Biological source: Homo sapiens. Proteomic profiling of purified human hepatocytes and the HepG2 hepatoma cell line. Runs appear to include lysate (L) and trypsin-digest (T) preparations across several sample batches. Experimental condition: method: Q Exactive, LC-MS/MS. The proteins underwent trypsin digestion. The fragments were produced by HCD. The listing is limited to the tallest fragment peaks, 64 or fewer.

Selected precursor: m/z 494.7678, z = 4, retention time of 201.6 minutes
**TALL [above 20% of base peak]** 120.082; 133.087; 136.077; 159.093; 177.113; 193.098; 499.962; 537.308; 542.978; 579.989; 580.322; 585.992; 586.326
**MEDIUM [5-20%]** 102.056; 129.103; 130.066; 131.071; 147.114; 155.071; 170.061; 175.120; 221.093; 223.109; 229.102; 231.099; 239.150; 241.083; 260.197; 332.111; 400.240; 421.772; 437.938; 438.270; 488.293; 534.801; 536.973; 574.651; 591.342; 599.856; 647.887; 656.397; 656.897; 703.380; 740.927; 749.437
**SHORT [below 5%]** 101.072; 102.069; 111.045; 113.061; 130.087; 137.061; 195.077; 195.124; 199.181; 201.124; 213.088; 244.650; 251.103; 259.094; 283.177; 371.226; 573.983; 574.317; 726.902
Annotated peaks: 175.120: y1 +R, 421.772: y6++, 599.856: y9++ +LNE, 400.240: y9+++, 656.397: y10++ +L, 437.938: y10+++, 749.437: y11++ +W, 499.962: y11+++, 542.978: y12+++ +E, 585.992: y13+++ +E, 221.093: b2 +GY, 534.801: y8-NH3++, 591.342: y9-NH3++, 647.887: y10-NH3++, 740.927: y11-NH3++, 193.098: a2, 231.099: internal EE-CO, 241.083: internal EE-H2O, 259.094: internal EE, 102.056: immonium E, 136.077: immonium Y, 159.093: immonium W, 438.270: y10+++ iso1, 586.326: y13+++ iso1, 656.897: y10++ iso1
Peptide candidates:
  GYEEWLLNEIRRLER: 0.99
PTMs: none | Monoisotopic mass: 1975.0276 Da | Bonds covered: 7 of 14 | Neutral mass: 1975.042 Da | Order not fixed by the main ion series: G1-Y2, L7-E9, I10-E14